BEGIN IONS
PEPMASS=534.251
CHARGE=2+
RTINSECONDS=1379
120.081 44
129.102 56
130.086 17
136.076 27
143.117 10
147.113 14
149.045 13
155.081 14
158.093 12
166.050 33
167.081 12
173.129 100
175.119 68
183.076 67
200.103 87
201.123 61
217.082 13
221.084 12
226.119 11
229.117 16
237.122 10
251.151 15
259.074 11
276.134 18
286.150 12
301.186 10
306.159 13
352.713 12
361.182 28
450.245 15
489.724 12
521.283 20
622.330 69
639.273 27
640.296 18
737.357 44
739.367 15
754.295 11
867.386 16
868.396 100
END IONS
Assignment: AQMDTAFQR, probability 0.99
Modifications: none
Elemental formula: C44H70N14O15S
Calculated monoisotopic mass: 1066.4866 Da
Source protein: Kynurenine/alpha-aminoadipate aminotransferase, mitochondrial (Aadat, Q9WVM8)
Observed mass: 1066.487 Da
Specificity: one end was not made by the enzyme
Residues whose order the peaks leave open: A1-Q2, F7-Q8
Peak assignments: [(120.081, "F immonium"), (158.093, "y1-NH3"), (175.119, "y1"), (183.076, "b2-NH3"), (200.103, "b2"), (217.082, "int DT"), (276.134, "int FQ"), (286.150, "y2-NH3"), (450.245, "y3"), (489.724, "y8-H2O^2"), (521.283, "y4"), (622.330, "y5"), (737.357, "y6"), (868.396, "y7")]

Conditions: The sample was sourced from Mus musculus. Kidney mitochondrial membranes (20 µg) digested with trypsin in 0.5% deoxycholate for 48 h; deoxycholate removed by ethyl acetate extraction; nano C18 reverse-phase LC, 84 min gradient; Q Exactive Plus, HCD top-10 DDA, label-free. Conditions of this sample: material: kidney mitochondrial membranes; genotype: wild type; health: healthy; time: age 4-5 weeks. Protein cleavage by trypsin. The spectra were recorded with HCD fragmentation.